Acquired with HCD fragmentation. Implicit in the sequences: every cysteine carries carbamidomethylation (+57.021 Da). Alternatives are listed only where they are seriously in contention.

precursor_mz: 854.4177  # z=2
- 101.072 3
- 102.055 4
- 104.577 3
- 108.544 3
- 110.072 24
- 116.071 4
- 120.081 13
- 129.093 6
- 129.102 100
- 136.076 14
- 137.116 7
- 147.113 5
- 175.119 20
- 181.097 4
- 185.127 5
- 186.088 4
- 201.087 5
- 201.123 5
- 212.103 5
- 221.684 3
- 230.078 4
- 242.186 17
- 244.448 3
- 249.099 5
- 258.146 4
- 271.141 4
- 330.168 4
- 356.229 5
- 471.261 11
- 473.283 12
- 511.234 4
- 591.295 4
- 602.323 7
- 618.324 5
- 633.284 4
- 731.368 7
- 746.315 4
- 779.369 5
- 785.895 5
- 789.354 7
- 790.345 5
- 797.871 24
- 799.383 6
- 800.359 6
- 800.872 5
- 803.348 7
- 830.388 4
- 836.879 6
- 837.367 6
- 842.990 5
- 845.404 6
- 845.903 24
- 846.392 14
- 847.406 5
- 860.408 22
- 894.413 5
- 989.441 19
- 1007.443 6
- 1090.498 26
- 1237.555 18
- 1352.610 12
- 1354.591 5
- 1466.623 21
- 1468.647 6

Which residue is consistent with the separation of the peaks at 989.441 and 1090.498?
The step is 101.057; threonine (T) has residue mass 101.048 and matches it.

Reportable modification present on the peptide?
No, none.

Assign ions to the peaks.
mz,ion
175.119,y1 +R
473.283,y4 +AQV
602.323,y5 +E
731.368,y6 +E
860.408,y7 +E
989.441,y8 +E
1090.498,y9 +T
1237.555,y10 +F
1352.610,y11 +D
1466.623,y12 +N
797.871,y13²⁺ +K
242.186,b2 +IK
356.229,b3 +N
471.261,b4 +D
618.324,b5 +F
789.354,y13-NH3²⁺
845.404,prec-H2O²⁺
845.903,prec-NH3²⁺
201.087,int(EA)
230.078,int(ND)
101.072,Q immonium
102.055,E immonium
120.081,F immonium

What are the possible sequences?
IKNDFTEEEEAQVR
Estimated confidence: 99%

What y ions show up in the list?
y1, y4, y5, y6, y7, y8, y9, y10, y11, y12 and y13.